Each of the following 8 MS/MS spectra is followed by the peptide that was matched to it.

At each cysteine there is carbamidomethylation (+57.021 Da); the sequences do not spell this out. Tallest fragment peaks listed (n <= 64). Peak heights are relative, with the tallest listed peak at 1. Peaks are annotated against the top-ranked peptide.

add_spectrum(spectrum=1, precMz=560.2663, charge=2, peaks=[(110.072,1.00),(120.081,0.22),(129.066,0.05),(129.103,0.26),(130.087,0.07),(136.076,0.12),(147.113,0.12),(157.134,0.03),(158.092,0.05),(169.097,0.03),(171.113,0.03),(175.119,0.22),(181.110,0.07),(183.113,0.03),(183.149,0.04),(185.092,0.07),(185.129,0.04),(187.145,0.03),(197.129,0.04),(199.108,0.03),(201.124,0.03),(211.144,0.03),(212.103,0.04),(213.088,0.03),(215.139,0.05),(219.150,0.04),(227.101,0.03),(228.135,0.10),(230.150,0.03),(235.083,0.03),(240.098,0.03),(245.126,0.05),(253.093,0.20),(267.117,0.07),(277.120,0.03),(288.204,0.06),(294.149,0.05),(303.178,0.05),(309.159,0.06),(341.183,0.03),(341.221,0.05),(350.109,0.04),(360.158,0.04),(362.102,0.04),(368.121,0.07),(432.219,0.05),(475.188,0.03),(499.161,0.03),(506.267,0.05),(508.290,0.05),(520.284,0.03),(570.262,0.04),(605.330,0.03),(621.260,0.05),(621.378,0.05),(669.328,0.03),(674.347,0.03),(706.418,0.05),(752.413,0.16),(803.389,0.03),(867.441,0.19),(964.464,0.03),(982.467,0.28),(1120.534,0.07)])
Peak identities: 175.119 = y1 +R, 508.290 = y4 +FVS, 621.378 = y5 +L, 752.413 = y6 +M, 867.441 = y7 +D, 982.467 = y8 +D, 253.093 = b2 +HD, 368.121 = b3 +D, 499.161 = b4 +M, 158.092 = y1-NH3, 245.126 = y2-NH3, 964.464 = y8-H2O, 235.083 = b2-H2O, 350.109 = b3-H2O, 360.158 = int(DML), 362.102 = int(DDM), 475.188 = int(DDML), 110.072 = immonium H, 120.081 = immonium F
Call: HDDMLFVSR (99%)
Modified residues: none
Elemental formula: C48H74N14O15S
Share of listed intensity explained: 55%
Backbone bonds with an ion: 6 of 8

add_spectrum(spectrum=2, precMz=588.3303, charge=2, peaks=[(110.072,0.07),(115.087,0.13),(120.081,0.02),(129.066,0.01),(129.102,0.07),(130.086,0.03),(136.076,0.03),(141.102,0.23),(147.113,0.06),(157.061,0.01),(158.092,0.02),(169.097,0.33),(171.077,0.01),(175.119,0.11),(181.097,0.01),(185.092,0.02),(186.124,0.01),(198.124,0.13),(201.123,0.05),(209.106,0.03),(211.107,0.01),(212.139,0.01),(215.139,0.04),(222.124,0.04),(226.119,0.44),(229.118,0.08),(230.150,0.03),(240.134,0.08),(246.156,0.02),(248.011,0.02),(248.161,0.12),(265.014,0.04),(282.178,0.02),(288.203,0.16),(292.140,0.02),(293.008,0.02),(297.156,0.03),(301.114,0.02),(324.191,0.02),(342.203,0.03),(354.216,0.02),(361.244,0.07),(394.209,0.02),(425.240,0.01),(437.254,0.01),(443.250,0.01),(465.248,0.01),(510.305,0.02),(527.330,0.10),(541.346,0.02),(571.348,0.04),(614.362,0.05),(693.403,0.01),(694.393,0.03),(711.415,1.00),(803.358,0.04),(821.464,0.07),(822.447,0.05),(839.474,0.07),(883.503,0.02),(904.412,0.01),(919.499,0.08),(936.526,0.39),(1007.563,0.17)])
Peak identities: 175.119 = y1 +R, 246.156 = y2 +A, 527.330 = y5 +PAL, 614.362 = y6 +S, 711.415 = y7 +P, 839.474 = y8 +Q, 936.526 = y9 +P, 1007.563 = y10 +A, 169.097 = b2 +AP, 240.134 = b3 +A, 465.248 = b5 +PQ, 158.092 = y1-NH3, 510.305 = y5-NH3, 693.403 = y7-H2O, 694.393 = y7-NH3, 821.464 = y8-H2O, 822.447 = y8-NH3, 919.499 = y9-NH3, 222.124 = b3-H2O, 141.102 = a2, 212.139 = a3, 437.254 = a5, 185.092 = int(PS), 198.124 = int(PQ-CO), 226.119 = int(PQ), 297.156 = int(APQ), 394.209 = int(PAPQ)
Call: APAPQPSPALAR (99%)
Modified residues: none
Elemental formula: C52H86N16O15
Share of listed intensity explained: 71%
Backbone bonds with an ion: 8 of 11

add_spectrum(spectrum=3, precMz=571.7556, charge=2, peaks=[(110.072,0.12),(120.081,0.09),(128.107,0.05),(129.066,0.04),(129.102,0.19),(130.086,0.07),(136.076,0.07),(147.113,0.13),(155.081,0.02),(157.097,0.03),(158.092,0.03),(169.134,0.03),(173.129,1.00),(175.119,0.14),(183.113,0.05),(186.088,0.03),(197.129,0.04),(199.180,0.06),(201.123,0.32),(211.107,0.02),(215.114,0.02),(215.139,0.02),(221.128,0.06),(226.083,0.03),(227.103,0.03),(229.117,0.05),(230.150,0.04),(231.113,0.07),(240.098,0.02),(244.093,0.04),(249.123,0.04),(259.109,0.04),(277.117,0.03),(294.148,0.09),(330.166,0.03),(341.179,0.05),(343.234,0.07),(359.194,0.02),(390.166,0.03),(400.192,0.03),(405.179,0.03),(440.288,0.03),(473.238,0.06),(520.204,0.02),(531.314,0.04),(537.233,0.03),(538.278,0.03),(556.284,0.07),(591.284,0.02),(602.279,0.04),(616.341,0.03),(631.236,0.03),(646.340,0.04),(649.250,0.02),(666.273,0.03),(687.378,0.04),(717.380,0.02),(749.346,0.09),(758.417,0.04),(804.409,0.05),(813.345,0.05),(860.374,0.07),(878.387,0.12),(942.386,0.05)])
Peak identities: 147.113 = y1 +K, 294.148 = y2 +M(ox), 537.233 = y4 +NE, 666.273 = y5 +E, 813.345 = y6 +F, 942.386 = y7 +E, 201.123 = b2 +SI, 330.166 = b3 +E, 129.102 = y1-H2O, 130.086 = y1-NH3, 230.150 = y2-CH4SO, 359.194 = y3-CH4SO, 405.179 = y3-H2O, 473.238 = y4-CH4SO, 520.204 = y4-NH3, 602.279 = y5-CH4SO, 649.250 = y5-NH3, 749.346 = y6-CH4SO, 878.387 = y7-CH4SO, 183.113 = b2-H2O, 173.129 = a2, 226.083 = int(EN-H2O), 244.093 = int(EN), 249.123 = int(EF-CO), 259.109 = int(EF-H2O), 277.117 = int(EF), 120.081 = immonium F
Call: SIEFENEM(ox)K (99%)
Modified residues: oxidation on M8
Elemental formula: C48H75N11O19S
Share of listed intensity explained: 62%
Backbone bonds with an ion: 6 of 8

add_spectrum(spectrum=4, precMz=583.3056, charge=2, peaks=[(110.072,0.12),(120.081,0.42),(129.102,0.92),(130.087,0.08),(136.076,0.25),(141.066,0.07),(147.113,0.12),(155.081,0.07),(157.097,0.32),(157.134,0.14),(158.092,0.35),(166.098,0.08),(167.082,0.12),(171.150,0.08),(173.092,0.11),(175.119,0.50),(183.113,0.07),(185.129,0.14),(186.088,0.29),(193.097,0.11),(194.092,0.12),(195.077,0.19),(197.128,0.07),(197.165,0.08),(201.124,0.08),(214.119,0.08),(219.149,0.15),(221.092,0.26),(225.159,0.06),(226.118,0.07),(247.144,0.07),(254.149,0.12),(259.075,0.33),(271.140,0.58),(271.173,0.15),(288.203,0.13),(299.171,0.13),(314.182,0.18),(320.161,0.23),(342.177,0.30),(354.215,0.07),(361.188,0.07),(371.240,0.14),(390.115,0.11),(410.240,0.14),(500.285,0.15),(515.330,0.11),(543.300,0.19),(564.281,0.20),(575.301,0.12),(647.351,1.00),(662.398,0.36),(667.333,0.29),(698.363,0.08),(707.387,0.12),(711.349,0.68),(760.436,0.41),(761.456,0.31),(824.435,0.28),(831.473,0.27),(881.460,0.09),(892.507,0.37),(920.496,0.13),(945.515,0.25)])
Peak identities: 175.119 = y1 +R, 288.203 = y2 +L, 564.281 = y4 +EM(ox), 711.349 = y5 +F, 824.435 = y6 +I, 157.097 = b2 +GV, 271.140 = b3 +N, 342.177 = b4 +A, 158.092 = y1-NH3, 371.240 = y3-CH4SO, 500.285 = y4-CH4SO, 647.351 = y5-CH4SO, 760.436 = y6-CH4SO, 831.473 = y7-CH4SO, 945.515 = y8-CH4SO, 129.102 = a2, 314.182 = a4, 299.171 = int(NAI), 120.081 = immonium F
Call: GVNAIFEM(ox)LR (99%)
Modified residues: oxidation on M8
Elemental formula: C51H84N14O15S
Share of listed intensity explained: 53%
Backbone bonds with an ion: 7 of 9

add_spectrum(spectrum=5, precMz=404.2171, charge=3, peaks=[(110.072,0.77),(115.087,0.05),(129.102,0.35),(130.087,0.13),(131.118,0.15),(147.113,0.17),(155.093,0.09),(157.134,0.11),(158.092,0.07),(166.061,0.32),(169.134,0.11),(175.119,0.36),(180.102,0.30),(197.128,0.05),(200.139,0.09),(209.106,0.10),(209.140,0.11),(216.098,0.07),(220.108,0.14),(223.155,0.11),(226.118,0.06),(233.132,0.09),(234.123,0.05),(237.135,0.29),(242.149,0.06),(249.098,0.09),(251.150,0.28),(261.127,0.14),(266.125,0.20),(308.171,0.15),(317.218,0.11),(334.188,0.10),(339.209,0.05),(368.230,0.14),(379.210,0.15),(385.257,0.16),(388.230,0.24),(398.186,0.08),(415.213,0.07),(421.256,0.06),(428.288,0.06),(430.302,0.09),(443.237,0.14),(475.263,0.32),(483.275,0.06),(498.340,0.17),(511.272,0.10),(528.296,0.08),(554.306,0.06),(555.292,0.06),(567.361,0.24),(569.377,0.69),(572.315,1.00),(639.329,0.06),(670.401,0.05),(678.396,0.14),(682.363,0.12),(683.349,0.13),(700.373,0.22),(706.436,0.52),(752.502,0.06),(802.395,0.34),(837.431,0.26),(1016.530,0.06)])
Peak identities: 175.119 = y1 +R, 388.230 = y4 +GGV, 475.263 = y5 +S, 572.315 = y6 +P, 700.373 = y7 +Q, 837.431 = y8 +H, 261.127 = b2 +IM(ox), 511.272 = b4 +IH, 639.329 = b5 +Q, 158.092 = y1-NH3, 554.306 = y6-H2O, 555.292 = y6-NH3, 682.363 = y7-H2O, 683.349 = y7-NH3, 197.128 = b2-CH4SO, 233.132 = a2, 483.275 = a4, 379.210 = int(IHQ), 398.186 = int(M(ox)IH), 110.072 = immonium H
Call: IM(ox)IHQPSGGVR (99%)
Modified residues: oxidation on M2
Elemental formula: C51H87N17O15S
Share of listed intensity explained: 39%
Backbone bonds with an ion: 7 of 10

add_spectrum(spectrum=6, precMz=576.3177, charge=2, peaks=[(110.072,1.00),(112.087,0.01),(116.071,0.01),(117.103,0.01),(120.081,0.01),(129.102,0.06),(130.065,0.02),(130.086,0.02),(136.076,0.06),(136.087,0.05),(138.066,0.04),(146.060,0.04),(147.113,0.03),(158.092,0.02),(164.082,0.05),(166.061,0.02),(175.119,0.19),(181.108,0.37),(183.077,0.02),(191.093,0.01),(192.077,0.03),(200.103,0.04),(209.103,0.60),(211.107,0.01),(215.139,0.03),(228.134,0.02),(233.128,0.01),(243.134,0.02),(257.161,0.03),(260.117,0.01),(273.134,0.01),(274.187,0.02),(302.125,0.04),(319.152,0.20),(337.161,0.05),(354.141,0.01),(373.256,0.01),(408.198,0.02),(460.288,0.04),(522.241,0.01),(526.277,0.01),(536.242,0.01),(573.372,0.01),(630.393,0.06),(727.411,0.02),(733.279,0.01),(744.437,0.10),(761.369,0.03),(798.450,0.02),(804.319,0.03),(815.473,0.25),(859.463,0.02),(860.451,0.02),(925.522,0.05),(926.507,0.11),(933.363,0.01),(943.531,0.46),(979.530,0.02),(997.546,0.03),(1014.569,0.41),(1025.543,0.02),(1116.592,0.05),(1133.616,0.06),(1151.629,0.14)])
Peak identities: 175.119 = y1 +R, 274.187 = y2 +V, 373.256 = y3 +V, 460.288 = y4 +S, 573.372 = y5 +L, 630.393 = y6 +G, 744.437 = y7 +N, 815.473 = y8 +A, 943.531 = y9 +Q, 1014.569 = y10 +A, 209.103 = b2 +HA, 337.161 = b3 +Q, 408.198 = b4 +A, 522.241 = b5 +N, 158.092 = y1-NH3, 257.161 = y2-NH3, 727.411 = y7-NH3, 798.450 = y8-NH3, 925.522 = y9-H2O, 926.507 = y9-NH3, 997.546 = y10-NH3, 191.093 = b2-H2O, 319.152 = b3-H2O, 761.369 = b8-H2O, 181.108 = a2, 1151.629 = parent, 200.103 = int(AQ), 110.072 = immonium H, 112.087 = immonium R-NH3
Call: HAQANGLSVVR (99%)
Modified residues: none
Elemental formula: C48H82N18O15
Share of listed intensity explained: 83%
Backbone bonds with an ion: 10 of 10

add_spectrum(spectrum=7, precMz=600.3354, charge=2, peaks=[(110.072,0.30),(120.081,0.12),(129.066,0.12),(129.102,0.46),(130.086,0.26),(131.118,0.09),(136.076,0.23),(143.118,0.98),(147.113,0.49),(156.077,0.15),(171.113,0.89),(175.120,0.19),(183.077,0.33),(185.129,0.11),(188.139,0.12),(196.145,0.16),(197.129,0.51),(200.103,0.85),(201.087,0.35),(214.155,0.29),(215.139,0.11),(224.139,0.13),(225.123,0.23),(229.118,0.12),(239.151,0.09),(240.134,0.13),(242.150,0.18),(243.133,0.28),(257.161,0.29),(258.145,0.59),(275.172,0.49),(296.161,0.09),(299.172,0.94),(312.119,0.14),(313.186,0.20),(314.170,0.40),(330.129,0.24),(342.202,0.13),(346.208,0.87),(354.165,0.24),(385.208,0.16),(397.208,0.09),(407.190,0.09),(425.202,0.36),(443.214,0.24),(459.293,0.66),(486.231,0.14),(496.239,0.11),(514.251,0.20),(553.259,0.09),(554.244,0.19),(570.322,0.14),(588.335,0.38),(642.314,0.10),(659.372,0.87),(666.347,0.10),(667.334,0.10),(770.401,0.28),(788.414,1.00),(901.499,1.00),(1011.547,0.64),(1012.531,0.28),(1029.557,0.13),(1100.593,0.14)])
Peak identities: 147.113 = y1 +K, 275.172 = y2 +Q, 346.208 = y3 +A, 459.293 = y4 +L, 588.335 = y5 +E, 659.372 = y6 +A, 788.414 = y7 +E, 901.499 = y8 +L, 1029.557 = y9 +Q, 1100.593 = y10 +A, 171.113 = b2 +VA, 299.172 = b3 +Q, 129.102 = y1-H2O, 130.086 = y1-NH3, 257.161 = y2-H2O, 258.145 = y2-NH3, 570.322 = y5-H2O, 770.401 = y7-H2O, 1011.547 = y9-H2O, 1012.531 = y9-NH3, 143.118 = a2, 183.077 = int(EA-H2O), 185.129 = int(LA), 200.103 = int(AQ), 201.087 = int(EA), 214.155 = int(QL-CO), 215.139 = int(LE-CO), 225.123 = int(LE-H2O), 242.150 = int(QL), 243.133 = int(LE), 296.161 = int(LEA-H2O), 312.119 = int(EAE-H2O), 313.186 = int(AQL), 314.170 = int(LEA), 330.129 = int(EAE), 385.208 = int(AELA), 443.214 = int(LEAE)
Call: VAQLEAELAQK (99%)
Modified residues: none
Elemental formula: C52H90N14O18
Share of listed intensity explained: 78%
Backbone bonds with an ion: 10 of 10

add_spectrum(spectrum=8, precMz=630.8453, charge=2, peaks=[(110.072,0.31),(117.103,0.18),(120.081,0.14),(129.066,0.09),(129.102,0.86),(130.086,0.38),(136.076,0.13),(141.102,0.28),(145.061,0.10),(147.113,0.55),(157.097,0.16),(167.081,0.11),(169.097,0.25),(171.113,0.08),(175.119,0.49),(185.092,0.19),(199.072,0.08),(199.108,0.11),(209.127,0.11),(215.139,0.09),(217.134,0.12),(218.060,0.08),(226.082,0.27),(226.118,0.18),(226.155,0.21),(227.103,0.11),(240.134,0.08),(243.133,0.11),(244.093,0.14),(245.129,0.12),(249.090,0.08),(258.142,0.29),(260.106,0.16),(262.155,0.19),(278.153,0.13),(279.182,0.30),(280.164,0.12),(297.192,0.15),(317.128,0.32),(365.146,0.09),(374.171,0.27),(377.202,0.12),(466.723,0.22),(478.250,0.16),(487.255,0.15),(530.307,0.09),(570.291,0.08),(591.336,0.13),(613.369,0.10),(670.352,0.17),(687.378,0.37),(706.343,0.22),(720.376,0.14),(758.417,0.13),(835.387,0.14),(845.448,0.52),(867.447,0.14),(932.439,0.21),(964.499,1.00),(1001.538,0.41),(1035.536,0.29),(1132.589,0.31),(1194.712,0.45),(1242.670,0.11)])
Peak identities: 147.113 = y1 +K, 377.202 = y3 +TE, 478.250 = y4 +T, 591.336 = y5 +L, 720.376 = y6 +E, 867.447 = y7 +F, 964.499 = y8 +P, 1035.536 = y9 +A, 1132.589 = y10 +P, 226.155 = b2 +KP, 297.192 = b3 +A, 670.352 = b6 +PFE, 129.102 = y1-H2O, 130.086 = y1-NH3, 258.142 = y2-H2O, 209.127 = b2-NH3, 279.182 = b3-H2O, 280.164 = b3-NH3, 262.155 = b5-H2O^2, 374.171 = int(PFE), 487.255 = int(PFEL), 120.081 = immonium F
Call: KPAPFELTTEK (99%)
Modified residues: none
Elemental formula: C58H93N13O18
Share of listed intensity explained: 45%
Backbone bonds with an ion: 9 of 10

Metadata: Organisms in this study: Spodoptera frugiperda and Trichoplusia ni. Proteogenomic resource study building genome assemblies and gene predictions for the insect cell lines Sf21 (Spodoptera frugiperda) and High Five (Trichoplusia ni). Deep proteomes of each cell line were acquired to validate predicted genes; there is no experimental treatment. The protease here was trypsin. Fragment peaks have been charge-reduced to 1+ wherever their charge could be determined.